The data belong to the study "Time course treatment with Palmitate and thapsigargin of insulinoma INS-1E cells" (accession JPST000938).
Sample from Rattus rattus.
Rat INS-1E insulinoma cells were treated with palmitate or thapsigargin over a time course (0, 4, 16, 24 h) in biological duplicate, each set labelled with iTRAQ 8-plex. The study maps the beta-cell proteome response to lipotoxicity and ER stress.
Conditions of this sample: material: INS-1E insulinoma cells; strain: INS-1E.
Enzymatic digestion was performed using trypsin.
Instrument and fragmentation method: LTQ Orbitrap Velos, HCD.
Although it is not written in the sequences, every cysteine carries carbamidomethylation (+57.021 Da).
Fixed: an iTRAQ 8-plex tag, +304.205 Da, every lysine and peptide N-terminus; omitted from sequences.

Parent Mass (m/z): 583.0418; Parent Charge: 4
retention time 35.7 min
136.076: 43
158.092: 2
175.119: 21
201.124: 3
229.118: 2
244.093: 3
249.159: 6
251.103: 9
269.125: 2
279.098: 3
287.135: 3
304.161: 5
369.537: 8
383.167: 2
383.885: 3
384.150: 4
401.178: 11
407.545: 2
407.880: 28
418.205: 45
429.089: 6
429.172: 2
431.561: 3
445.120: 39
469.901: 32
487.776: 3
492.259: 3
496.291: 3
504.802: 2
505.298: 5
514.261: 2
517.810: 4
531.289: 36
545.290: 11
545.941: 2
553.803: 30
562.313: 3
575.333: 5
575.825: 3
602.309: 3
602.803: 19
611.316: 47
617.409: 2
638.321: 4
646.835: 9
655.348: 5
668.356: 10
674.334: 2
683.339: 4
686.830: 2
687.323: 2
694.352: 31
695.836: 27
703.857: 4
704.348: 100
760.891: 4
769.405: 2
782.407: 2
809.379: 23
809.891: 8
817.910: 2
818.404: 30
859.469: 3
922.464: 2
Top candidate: RRPYNDDADIDYINER
Confidence: confident
Not ruled out: none close
Theoretical neutral mass: 2328.1401 Da
Mass error: -0.9 ppm
Bond coverage: 12 of 15
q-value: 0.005
From protein: Pre-mRNA-splicing factor SYF2 (Syf2, Q4QRB2)
Order not shown by the fragments: R1-R2, P3-N5
Ion assignments: 175.119 y1; 304.161 y2; 418.205 y3; 531.289 y4; 694.352 y5; 809.379 y6; 922.464 y7; 617.409 b2; 496.291 b5++; 553.803 b6++; 369.537 b6+++; 611.316 b7++; 407.880 b7+++; 646.835 b8++; 431.561 b8+++; 704.348 b9++; 469.901 b9+++; 760.891 b10++; 818.404 b11++; 545.941 b11+++; 158.092 y1-NH3; 287.135 y2-NH3; 401.178 y3-NH3; 514.261 y4-NH3; 487.776 b5-NH3++; 545.290 b6-NH3++; 602.309 b7-H2O++; 602.803 b7-NH3++; 638.321 b8-NH3++; 695.836 b9-NH3++; 809.891 b11-NH3++; 201.124 int DI-CO; 229.118 int DI; 244.093 int NE; 251.103 int DY-CO; 279.098 int DY; 136.076 Y immonium